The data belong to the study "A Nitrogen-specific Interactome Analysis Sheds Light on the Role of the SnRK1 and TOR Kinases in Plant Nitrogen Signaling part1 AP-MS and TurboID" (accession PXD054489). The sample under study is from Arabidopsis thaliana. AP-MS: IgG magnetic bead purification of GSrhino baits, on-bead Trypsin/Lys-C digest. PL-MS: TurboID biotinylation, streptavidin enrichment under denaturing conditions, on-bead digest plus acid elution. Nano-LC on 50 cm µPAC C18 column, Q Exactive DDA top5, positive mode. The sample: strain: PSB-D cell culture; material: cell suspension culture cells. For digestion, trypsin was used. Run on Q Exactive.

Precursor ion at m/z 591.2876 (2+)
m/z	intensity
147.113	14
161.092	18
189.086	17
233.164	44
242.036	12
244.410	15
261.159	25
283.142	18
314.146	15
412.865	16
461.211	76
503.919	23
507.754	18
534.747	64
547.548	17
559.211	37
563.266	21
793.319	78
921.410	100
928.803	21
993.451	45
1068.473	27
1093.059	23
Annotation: 147.113 = y1, 233.164 = a2, 261.159 = b2, 461.211 = y8(2+), 534.747 = y9(2+), 563.266 = y5, 793.319 = y7, 921.410 = y8, 1068.473 = y9
Candidate sequences:
  IFKDDASEEK	confident
Modified residues: none
Formula: C51H80N12O20
Theoretical neutral mass: 1180.5612 Da
Share of listed intensity explained: 60%
Bonds covered: 5 of 9
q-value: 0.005
Source protein: T-complex protein 1 subunit beta (CCT2, Q940P8)
Organism: Arabidopsis thaliana